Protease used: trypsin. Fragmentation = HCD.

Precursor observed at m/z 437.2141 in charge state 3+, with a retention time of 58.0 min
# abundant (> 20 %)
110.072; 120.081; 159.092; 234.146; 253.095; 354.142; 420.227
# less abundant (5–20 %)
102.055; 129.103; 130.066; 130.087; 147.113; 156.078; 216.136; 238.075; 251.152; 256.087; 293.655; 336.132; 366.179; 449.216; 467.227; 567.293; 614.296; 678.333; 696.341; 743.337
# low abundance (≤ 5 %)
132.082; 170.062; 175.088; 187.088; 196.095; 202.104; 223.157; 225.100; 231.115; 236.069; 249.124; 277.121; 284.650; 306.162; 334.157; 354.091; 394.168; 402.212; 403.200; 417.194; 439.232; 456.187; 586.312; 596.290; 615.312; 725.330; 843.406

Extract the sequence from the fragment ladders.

Precursor: m/z 437.2141; charge: 3+; neutral mass: 1308.620 Da.

The y ladder begins at 19.018 (water plus a proton) and is read from the C-terminus:
y1 147.113: +128.095 = K
y2 234.146: +87.033 = S
y3 420.227: +186.081 = W
y4 567.293: +147.066 = F
y5 696.341: +129.048 = E
y6 843.406: +147.065 = F
Mass difference, last y ion to MH+: 466.22 = a gap (residues unknown)

b ions: N-terminus first, starting mass one proton (1.007):
b? 354.142: +353.135 = a gap (residues unknown)
b? 467.227: +113.085 = L/I
b? 614.296: +147.069 = F
b? 743.337: +129.041 = E

Combined: <353.135>LFEFWSK. These steps give only the mass of each gap. Each L may be isoleucine.

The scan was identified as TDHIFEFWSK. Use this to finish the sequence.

353.135 = TDH (calculated 353.134)
Whole peptide: calculated 1308.614 Da, measured 1308.620.

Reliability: 0.99
Peak annotations:
F immonium	120.081
b3	354.142
y2	234.146
W immonium	159.092
H immonium	110.072
y3	420.227
internal DH	253.095
E immonium	102.055
b3-H2O	336.132
y1	147.113
y1-H2O	129.103
y4	567.293
b4	467.227
y1-NH3	130.087
y2-H2O	216.136
internal DHI	366.179
b5	614.296
internal HI	251.152
b6	743.337
b4-H2O	449.216
y5-H2O	678.333
y5	696.341
internal FW-CO	306.162
internal DH-CO	225.100
a4	439.232
y3-NH3++	202.104
internal FE	277.121
y6	843.406
internal FE-CO	249.124
internal HI-CO	223.157
b5-H2O	596.290
internal FW	334.157
y3-H2O	402.212
y3-NH3	403.200
b6-H2O	725.330